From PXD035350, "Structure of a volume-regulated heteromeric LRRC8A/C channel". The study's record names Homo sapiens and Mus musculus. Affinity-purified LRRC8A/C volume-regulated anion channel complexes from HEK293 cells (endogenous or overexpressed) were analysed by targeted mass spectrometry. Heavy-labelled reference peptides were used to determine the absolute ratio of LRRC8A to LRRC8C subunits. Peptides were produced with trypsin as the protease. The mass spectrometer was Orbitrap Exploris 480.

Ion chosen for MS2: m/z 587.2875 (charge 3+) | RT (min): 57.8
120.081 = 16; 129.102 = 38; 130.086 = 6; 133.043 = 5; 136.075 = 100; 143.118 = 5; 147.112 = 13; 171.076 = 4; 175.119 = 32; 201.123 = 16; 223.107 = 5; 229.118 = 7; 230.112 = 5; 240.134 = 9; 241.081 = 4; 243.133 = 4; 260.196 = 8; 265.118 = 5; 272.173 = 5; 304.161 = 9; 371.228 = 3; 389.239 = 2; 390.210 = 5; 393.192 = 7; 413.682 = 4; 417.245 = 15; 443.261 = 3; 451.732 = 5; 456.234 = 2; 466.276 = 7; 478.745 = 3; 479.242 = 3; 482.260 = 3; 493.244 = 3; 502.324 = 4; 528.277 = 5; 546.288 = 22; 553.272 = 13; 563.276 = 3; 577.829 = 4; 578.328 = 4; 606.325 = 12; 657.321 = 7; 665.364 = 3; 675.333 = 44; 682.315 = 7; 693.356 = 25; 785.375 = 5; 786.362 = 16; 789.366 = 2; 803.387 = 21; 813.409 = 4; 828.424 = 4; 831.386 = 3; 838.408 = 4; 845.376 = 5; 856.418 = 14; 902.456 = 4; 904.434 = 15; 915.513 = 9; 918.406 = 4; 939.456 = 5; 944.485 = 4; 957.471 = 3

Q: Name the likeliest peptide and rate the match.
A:
  KGISGYSYTQEELER | secure, 99%

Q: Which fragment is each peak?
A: 136.075 is imm(Y), 175.119 is y1, 201.123 is internal IS, 230.112 is internal TQ, 243.133 is internal EL, 265.118 is internal YT, 304.161 is y2, 393.192 is y6-H2O²⁺, 417.245 is y3, 443.261 is b5, 479.242 is b9²⁺, 528.277 is y4-H2O, 546.288 is y4, 578.328 is a6, 606.325 is b6, 657.321 is y5-H2O, 665.364 is a7, 675.333 is y5, 693.356 is b7, 785.375 is y6-H2O, 786.362 is y6-NH3, 803.387 is y6, 828.424 is a8, 838.408 is b8-H2O, 856.418 is b8, 904.434 is y7, 939.456 is b9-H2O, 957.471 is b9
Likely also present: FAQHGTFEYEYSQR, charge 3, m/z 588.27; its peaks: 390.210 is y3, 553.272 is y4, 682.315 is y5, 789.366 is b7, 845.376 is y6, 918.406 is b8